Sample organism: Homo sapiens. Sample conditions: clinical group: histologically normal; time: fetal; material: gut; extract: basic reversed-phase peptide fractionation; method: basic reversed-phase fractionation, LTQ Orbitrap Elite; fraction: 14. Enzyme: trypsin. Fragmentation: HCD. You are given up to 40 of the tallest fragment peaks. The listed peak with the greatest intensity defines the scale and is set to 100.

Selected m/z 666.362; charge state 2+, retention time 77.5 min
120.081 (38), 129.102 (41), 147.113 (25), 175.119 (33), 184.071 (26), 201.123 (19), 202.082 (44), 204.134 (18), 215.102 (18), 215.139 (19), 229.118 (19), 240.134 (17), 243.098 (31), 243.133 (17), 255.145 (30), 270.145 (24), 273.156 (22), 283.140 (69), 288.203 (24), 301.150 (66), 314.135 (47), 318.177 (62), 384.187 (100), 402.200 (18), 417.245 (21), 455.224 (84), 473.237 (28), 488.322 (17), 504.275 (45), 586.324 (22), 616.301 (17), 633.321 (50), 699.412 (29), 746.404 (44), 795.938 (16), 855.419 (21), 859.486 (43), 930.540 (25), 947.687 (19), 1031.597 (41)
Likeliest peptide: [Carbamyl]-ASVTALIESVNGK (high)
Calculated monoisotopic mass: 1330.7092 Da
Matched intensity: 67%
Cleavages seen: 11 of 12
Protein's organism: Homo sapiens
Neutral mass: 1330.709 Da
Fragment ions: 384.187 -> b4-H2O | 455.224 -> b5-H2O | 283.140 -> b3-H2O | 301.150 -> b3 | 318.177 -> y3 | 633.321 -> y6 | 504.275 -> y5 | 746.404 -> y7 | 202.082 -> b2 | 859.486 -> y8 | 129.102 -> y1-H2O | 473.237 -> b5 | 184.071 -> b2-H2O | 147.113 -> y1 | 586.324 -> b6 | 273.156 -> a3 | 417.245 -> y4 | 201.123 -> int(VT) | 215.139 -> int(IE-CO) | 402.200 -> b4 | 204.134 -> y2 | 616.301 -> y6-NH3 | 243.133 -> int(IE)